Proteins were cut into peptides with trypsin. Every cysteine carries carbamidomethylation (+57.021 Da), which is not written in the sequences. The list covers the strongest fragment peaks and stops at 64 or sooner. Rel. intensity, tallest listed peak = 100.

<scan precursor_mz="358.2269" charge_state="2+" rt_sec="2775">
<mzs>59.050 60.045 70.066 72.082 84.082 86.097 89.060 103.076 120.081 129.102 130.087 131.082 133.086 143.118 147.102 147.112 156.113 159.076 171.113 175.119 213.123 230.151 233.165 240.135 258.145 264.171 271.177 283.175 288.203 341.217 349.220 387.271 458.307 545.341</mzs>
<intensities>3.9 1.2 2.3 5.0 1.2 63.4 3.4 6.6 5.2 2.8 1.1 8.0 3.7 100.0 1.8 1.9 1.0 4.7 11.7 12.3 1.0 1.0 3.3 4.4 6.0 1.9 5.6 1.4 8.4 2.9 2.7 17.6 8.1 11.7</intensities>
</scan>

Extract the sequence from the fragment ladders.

A precursor at m/z 358.2269 with charge 2+ means a neutral mass of 714.439 Da.

y series read C-terminus first; origin at water plus a proton (19.018):
y1 175.119: +156.101 = R
y2 288.203: +113.084 = L/I
y3 387.271: +99.068 = V
y4 458.307: +71.036 = A
y5 545.341: +87.034 = S
Remaining mass between the last y ion and MH+: 170.11 = a gap that fits A + V, or G + L/I (order open)

The b-ion series, read from the N-terminus, with a start of 1.007 (one proton):
b2 171.113: +170.106 = a gap that fits A + V, or G + L/I (order open)
b3 258.145: +87.032 = S

Sequence with mass gaps: <gap 170.106>SAVLR. L is written for L/I.

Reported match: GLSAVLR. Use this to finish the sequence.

The gap of 170.106 is GL, calculated 170.106.
Total: 714.439 Da calculated, 714.439 Da from the precursor.

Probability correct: 98%
Fragment annotation: y1 175.119 | y2 288.203 | y3 387.271 | y4 458.307 | y5 545.341 | b2 171.113 | b3 258.145 | y2-NH3 271.177 | y5-H2O++ 264.171 | b3-H2O 240.135 | a2 143.118 | a3 230.151 | precursor-H2O++ 349.220 | SA-CO internal 131.082 | SA internal 159.076 | S immonium 60.045 | V immonium 72.082 | L/I immonium 86.097